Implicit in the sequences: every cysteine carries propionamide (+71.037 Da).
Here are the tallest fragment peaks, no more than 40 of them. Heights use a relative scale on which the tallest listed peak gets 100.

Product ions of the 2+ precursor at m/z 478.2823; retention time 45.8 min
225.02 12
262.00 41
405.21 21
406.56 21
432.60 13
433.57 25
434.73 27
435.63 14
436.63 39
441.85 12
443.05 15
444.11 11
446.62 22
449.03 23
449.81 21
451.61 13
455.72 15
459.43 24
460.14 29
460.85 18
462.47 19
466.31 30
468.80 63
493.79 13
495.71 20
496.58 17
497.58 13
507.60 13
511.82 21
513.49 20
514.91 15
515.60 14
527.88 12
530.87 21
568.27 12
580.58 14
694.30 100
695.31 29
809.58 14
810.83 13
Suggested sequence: RLPVLDDK - 80%; another sequence or form - 20%
Explained peaks: b(6) at 694.30, precursor-18^2 at 468.80, y(2) at 262.00, b(4) at 466.31, b(6) M+1 at 695.31

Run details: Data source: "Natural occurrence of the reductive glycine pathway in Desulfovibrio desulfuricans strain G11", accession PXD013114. Species sampled: Desulfovibrio falkowii. Conditions of this sample: strain: G11 (DSM 7057); material: cells; medium: heterotrophic (acetate/H2/CO2/sulphate); time: late exponential phase. Digestion was done with trypsin. The peptide ions were fragmented by CID; the mass spectrometer was LTQ Orbitrap. Fragment tolerance: 0.5 m/z.